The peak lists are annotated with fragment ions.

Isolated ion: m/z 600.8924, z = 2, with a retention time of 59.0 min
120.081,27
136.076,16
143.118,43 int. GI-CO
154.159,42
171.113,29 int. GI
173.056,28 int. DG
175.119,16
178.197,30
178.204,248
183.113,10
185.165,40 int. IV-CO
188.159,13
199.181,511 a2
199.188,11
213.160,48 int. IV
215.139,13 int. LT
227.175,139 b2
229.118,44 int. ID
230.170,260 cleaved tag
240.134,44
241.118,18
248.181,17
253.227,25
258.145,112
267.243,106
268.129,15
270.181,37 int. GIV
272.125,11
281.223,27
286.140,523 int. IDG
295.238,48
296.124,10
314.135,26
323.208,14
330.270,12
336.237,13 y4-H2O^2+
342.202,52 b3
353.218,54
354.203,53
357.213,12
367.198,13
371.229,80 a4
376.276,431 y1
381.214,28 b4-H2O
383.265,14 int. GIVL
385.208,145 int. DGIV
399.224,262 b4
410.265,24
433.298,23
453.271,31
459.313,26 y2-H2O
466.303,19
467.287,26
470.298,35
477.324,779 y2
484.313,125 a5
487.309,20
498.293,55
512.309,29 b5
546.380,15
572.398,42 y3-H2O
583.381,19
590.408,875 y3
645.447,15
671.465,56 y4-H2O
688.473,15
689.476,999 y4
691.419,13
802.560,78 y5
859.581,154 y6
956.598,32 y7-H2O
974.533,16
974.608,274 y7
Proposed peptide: LIDGIVLTK(+229.16)
How sure: 0.99
Modified residues: a TMT 6/10/11-plex tag on K9 | Elemental formula: C53[13C]4H102N11[15N]O15 | Monoisotopic mass: 1199.7692 Da | Precursor mass error: +0.9 ppm | Share of listed intensity explained: 82% | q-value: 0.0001 | Source protein: Signal recognition particle receptor subunit alpha (Srpra, Q9DBG7) | Organism: Mus musculus | Precursor neutral mass: 1199.770 Da | Order not shown by the fragments: none

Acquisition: The analysed material came from Mus musculus. Sample details: run type: fraction series; material: liver; genotype: Hlcs floxed; time: 24 h fasted; tmt mix: eGFP-injected control and iCre-injected Hlcs liver knockout; fraction: 8. Digest: trypsin. Instrument = Orbitrap Fusion Lumos; fragmentation = HCD.